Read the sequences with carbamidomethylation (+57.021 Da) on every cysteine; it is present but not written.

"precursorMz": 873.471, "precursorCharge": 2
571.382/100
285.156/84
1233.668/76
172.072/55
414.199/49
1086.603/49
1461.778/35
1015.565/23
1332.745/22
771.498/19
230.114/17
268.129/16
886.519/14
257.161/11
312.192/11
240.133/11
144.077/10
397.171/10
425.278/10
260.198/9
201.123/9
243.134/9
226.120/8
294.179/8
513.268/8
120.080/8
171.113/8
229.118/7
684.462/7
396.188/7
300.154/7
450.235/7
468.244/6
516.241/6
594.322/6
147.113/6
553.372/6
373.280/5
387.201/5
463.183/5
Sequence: NGIEVFAEDSLPTLLK
Chance of being right: 0.99
PTMs: none
Theoretical neutral mass: 1744.9247 Da
Backbone bonds with an ion: 13 of 15
Organism: Verticillium dahliae
Order not fixed by the main ion series: N1-G2, P12-T13
Labelled peaks: y1 = 147.113, y2 = 260.198, y3 = 373.280, y5 = 571.382, y6 = 684.462, y7 = 771.498, y8 = 886.519, y9 = 1015.565, y10 = 1086.603, y11 = 1233.668, y12 = 1332.745, y13 = 1461.778, b2 = 172.072, b3 = 285.156, b4 = 414.199, b5 = 513.268, y5-H2O = 553.372, b3-NH3 = 268.129, b4-H2O = 396.188, b4-NH3 = 397.171, a2 = 144.077, a3 = 257.161, internal-GI = 171.113, internal-SL = 201.123, internal-EV = 229.118, internal-IE = 243.134, internal-LPT-H2O = 294.179, internal-GIE = 300.154, internal-LPT = 312.192, internal-LPTL = 425.278, internal-FAED = 463.183, immonium F = 120.080

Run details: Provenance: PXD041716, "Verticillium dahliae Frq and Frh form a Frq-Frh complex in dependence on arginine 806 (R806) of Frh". In terms of species, the sample is from Verticillium dahliae JR2. Experimental condition: strain: JR2; material: mycelium; medium: simulated xylem medium; time: 2 days; extract: GFP pull-down eluate. Protease used: trypsin. Instrument: Q Exactive HF. The software merged each recognised isotope cluster into one peak at charge 1.